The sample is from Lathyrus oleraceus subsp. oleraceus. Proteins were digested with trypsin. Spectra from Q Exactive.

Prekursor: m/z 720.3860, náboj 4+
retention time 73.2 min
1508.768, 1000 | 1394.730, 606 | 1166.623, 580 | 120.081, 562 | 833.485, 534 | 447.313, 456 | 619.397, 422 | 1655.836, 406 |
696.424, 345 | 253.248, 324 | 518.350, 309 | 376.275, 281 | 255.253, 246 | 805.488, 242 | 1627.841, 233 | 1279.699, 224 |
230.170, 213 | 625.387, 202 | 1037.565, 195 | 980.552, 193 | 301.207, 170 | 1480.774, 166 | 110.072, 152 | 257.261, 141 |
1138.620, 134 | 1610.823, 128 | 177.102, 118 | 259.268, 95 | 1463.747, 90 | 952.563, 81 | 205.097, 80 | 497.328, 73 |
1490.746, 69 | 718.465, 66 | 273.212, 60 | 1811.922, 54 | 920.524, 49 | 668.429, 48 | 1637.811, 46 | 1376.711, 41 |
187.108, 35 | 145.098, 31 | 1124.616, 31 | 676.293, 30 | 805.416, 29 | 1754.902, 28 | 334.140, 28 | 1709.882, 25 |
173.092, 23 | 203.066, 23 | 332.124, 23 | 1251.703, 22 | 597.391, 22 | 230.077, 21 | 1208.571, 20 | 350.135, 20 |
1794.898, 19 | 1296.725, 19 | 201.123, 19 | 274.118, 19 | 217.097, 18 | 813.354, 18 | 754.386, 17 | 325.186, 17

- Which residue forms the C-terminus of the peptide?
  The residue is lysine (K).

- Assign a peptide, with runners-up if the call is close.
  1. [TMT6plex]-APVQAHFGELDNFVGFSDVTAAK[TMT6plex] (probable, 90%)
2. [TMT6plex]-APVQAHFGELDNFVGFDSVTAAK[TMT6plex] (outside chance, 5%)
The order of two neighbouring residues is in doubt.

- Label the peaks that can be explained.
  110.072 is immonium H | 120.081 is immonium F | 145.098 is TA-CO internal | 173.092 is TA internal | 177.102 is FG-CO internal | 201.123 is VT internal | 203.066 is SD internal | 205.097 is FG internal | 230.077 is DN internal | 230.170 is cleaved tag | 273.212 is a1 | 301.207 is b1 | 325.186 is PVQ internal | 332.124 is FSD-H2O internal | 334.140 is FGE internal | 350.135 is FSD internal | 376.275 is y1 | 447.313 is y2 | 497.328 is b3 | 518.350 is y3 | 597.391 is a4 | 619.397 is y4 | 625.387 is b4 | 668.429 is a5 | 696.424 is b5 | 718.465 is y5 | 805.488 is a6 | 833.485 is b6 | 920.524 is y7 | 980.552 is b7 | 1037.565 is b8 | 1124.616 is y9 | 1138.620 is a9 | 1166.623 is b9 | 1251.703 is a10 | 1279.699 is b10 | 1376.711 is b11-H2O | 1394.730 is b11 | 1480.774 is a12 | 1490.746 is b12-H2O | 1508.768 is b12 | 1627.841 is a13 | 1655.836 is b13 | 1754.902 is b14 | 1794.898 is b15-NH3 | 1811.922 is b15

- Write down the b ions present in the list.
  b1, b3, b4, b5, b6, b7, b8, b9, b10, b11, b12, b13, b14 and b15.